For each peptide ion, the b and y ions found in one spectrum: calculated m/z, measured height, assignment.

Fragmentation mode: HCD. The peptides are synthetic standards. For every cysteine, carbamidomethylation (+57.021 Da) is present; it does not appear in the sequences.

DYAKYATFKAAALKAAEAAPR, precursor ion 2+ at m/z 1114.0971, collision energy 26
175.119 [90] [y1]
272.172 [170] [y2]
343.209 [100] [y3]
414.246 [350] [y4]
478.230 [160] [b4]
614.326 [140] [y6]
641.293 [410] [b5]
685.363 [390] [y7]
712.330 [360] [b6]
813.458 [240] [y8]
875.486 [549] [y17^2]
926.542 [330] [y9]
939.533 [320] [y18^2]
960.446 [250] [b8]
975.052 [440] [y19^2]
997.579 [360] [y10]
1056.584 [999] [y20^2]
1068.616 [460] [y11]
1088.541 [400] [b9]
1139.653 [959] [y12]
1159.578 [350] [b10]
1230.615 [150] [b11]
1267.748 [559] [y13]
1301.652 [180] [b12]
1414.817 [260] [y14]
1515.864 [160] [y15]

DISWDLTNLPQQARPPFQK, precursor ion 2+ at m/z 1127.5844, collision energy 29
147.113 [20] [y1]
229.118 [40] [b2]
316.150 [60] [b3]
502.230 [50] [b4]
598.830 [30] [y10^2]
616.345 [270] [y5]
617.257 [90] [b5]
655.372 [20] [y11^2]
730.341 [50] [b6]
762.918 [50] [y13^2]
772.446 [110] [y6]
819.460 [120] [y14^2]
831.388 [40] [b7]
843.484 [90] [y7]
876.973 [40] [y15^2]
945.431 [60] [b8]
970.013 [70] [y16^2]
971.542 [50] [y8]
1013.529 [110] [y17^2]
1054.532 [20] [b18^2]
1058.515 [190] [b9]
1070.071 [50] [y18^2]
1099.601 [40] [y9]
1196.653 [999] [y10]
1309.738 [140] [y11]
1423.781 [160] [y12]
1524.828 [140] [y13]
1637.912 [40] [y14]
1638.823 [140] [b14]
1752.939 [50] [y15]

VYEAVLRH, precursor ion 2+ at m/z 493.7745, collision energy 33
156.077 [549] [y1]
263.139 [280] [b2]
298.187 [40] [y5^2]
312.178 [80] [y2]
362.709 [40] [y6^2]
392.182 [80] [b3]
425.262 [160] [y3]
444.240 [190] [y7^2]
463.219 [70] [b4]
524.330 [220] [y4]
595.367 [589] [y5]
724.410 [999] [y6]
831.472 [60] [b7]
887.473 [330] [y7]

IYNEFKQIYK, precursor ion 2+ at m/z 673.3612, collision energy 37
147.113 [829] [y1]
277.155 [589] [b2]
310.176 [999] [y2]
391.198 [120] [b3]
413.745 [50] [y6^2]
423.260 [310] [y3]
478.266 [30] [y7^2]
520.240 [180] [b4]
535.287 [260] [y8^2]
551.319 [500] [y4]
616.819 [180] [y9^2]
667.309 [80] [b5]
679.414 [380] [y5]
795.404 [60] [b6]
826.482 [440] [y6]
923.462 [390] [b7]
955.525 [230] [y7]
1036.546 [50] [b8]
1069.568 [430] [y8]
1232.631 [120] [y9]

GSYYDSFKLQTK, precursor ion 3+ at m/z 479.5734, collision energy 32
145.061 [180] [b2]
147.113 [110] [y1]
248.160 [160] [y2]
309.203 [30] [y5^2]
376.219 [80] [y3]
382.737 [50] [y6^2]
426.253 [280] [y7^2]
483.766 [420] [y8^2]
489.303 [250] [y4]
565.298 [999] [y9^2]
617.398 [200] [y5]
646.830 [390] [y10^2]
764.466 [130] [y6]
851.499 [250] [y7]
966.525 [400] [y8]
1129.589 [70] [y9]

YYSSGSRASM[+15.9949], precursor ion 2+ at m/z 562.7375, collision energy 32
166.053 [110] [y1]
253.085 [80] [y2]
327.134 [130] [b2]
414.166 [30] [b3]
567.255 [30] [y5]
624.277 [130] [y6]
711.309 [230] [y7]
798.341 [999] [y8]
801.353 [20] [b7]
961.404 [110] [y9]